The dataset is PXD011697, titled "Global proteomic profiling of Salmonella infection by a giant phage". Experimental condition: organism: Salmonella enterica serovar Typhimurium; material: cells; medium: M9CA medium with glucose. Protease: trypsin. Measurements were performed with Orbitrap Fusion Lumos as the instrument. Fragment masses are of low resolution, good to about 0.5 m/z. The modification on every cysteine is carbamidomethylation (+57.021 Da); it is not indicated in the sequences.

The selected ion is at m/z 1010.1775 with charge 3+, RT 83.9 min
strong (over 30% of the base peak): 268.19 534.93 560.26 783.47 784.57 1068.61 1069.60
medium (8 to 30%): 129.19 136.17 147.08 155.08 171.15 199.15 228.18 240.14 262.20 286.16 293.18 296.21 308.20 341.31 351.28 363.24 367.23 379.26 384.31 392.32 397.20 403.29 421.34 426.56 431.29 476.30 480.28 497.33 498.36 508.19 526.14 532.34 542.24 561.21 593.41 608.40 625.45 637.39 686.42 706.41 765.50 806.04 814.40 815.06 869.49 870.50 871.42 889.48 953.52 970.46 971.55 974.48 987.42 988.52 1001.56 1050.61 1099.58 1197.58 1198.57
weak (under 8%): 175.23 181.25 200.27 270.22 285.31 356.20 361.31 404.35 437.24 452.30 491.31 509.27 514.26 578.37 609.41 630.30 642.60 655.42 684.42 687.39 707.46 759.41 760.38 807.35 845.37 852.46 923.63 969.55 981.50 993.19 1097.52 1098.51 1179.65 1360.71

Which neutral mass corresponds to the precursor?
That works out to 3027.511 Da: (m/z − 1.00728) × 3.

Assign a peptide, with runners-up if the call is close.
1. GVLNLQTNM(+15.99)PDTTPGLYEPTSPPIITDK	almost certain

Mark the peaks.
147.08 y1 | 262.20 y2 | 363.24 y3 | 476.30 y4 | 686.42 y6 | 783.47 y7 | 392.32 y7^2 | 870.50 y8 | 971.55 y9 | 1068.61 y10 | 534.93 y10^2 | 1197.58 y11 | 1360.71 y12 | 814.40 y15^2 | 270.22 b3 | 384.31 b4 | 497.33 b5 | 625.45 b6 | 987.42 b9 | 765.50 y7-18 | 852.46 y8-18 | 953.52 y9-18 | 1050.61 y10-18 | 1179.65 y11-18 | 367.23 b4-17 | 480.28 b5-17 | 969.55 b9-18 | 970.46 b9-17 | 356.20 a4 | 129.19 a2 or y1-18 | 136.17 imm Y | 687.39 y6 iso1 | 784.57 y7 iso1 | 871.42 y8 iso1 | 988.52 b9 iso1 | 1069.60 y10 iso1 | 1198.57 y11 iso1

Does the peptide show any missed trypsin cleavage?
No site was missed.

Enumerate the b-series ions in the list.
b3, b4, b5, b6 and b9.